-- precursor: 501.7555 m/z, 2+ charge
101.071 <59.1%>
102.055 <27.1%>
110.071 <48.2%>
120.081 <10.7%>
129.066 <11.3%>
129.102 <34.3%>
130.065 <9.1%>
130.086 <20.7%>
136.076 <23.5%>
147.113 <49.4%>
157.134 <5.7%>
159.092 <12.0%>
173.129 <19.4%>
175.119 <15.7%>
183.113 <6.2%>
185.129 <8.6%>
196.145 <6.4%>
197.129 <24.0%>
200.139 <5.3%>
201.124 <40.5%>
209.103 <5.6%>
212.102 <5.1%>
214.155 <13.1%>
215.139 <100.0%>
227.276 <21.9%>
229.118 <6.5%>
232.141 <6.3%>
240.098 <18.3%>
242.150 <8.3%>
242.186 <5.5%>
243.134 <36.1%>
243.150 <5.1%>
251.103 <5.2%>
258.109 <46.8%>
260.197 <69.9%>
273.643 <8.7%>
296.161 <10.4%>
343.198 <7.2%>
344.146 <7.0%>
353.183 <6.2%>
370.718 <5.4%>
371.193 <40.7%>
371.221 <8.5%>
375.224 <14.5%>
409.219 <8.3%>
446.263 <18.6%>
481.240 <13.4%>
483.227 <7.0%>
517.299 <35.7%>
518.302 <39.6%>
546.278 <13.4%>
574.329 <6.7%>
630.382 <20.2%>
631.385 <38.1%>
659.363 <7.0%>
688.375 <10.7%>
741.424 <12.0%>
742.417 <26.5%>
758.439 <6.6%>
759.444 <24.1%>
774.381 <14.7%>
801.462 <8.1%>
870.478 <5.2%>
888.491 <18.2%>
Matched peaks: {"y1 +R": 175.119, "y3 +AY": 409.219, "y4 +H": 546.278, "y4^2+": 273.643, "y5 +I": 659.363, "b2 +DL": 229.118, "b3 +D": 344.146, "a2": 201.124, "imm H": 110.071, "imm Y": 136.076}
Putative IDs:
1) DLDIHAYR [70%]
2) anything else [30%]
Measured neutral mass: 1001.496 Da

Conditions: Digestion protease: trypsin. The fragments were produced by HCD.